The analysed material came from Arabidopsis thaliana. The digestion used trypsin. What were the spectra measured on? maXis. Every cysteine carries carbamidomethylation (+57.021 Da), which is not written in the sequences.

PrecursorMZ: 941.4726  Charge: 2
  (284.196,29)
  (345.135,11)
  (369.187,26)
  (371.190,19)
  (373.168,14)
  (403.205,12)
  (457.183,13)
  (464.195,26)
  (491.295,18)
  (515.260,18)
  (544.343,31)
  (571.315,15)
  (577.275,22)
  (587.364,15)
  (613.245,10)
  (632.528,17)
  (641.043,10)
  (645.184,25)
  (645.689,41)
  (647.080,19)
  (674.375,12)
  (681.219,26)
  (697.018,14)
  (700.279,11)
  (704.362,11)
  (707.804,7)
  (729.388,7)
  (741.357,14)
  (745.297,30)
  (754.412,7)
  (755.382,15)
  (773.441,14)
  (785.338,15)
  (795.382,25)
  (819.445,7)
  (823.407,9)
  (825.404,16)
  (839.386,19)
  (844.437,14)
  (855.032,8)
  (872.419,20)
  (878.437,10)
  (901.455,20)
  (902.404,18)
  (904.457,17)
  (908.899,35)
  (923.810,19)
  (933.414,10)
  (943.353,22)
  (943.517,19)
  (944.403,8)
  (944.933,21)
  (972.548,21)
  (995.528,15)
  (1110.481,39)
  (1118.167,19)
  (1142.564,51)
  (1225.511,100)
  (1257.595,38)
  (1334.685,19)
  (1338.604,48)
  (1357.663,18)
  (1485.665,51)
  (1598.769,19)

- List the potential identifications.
  GLLLFIDEADAFLCER (confident)

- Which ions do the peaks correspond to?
  284.20 = b3, 464.20 = y3, 544.34 = b5, 577.28 = y4, 795.38 = y6, 904.46 = y15-NH3++, 972.55 = b9, 1110.48 = y9, 1225.51 = y10, 1338.60 = y11, 1485.67 = y12, 1598.77 = y13

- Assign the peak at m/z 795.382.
  The signal at m/z 795.382 is annotated y6: the last 6 residues (AFLCER), charge 1+.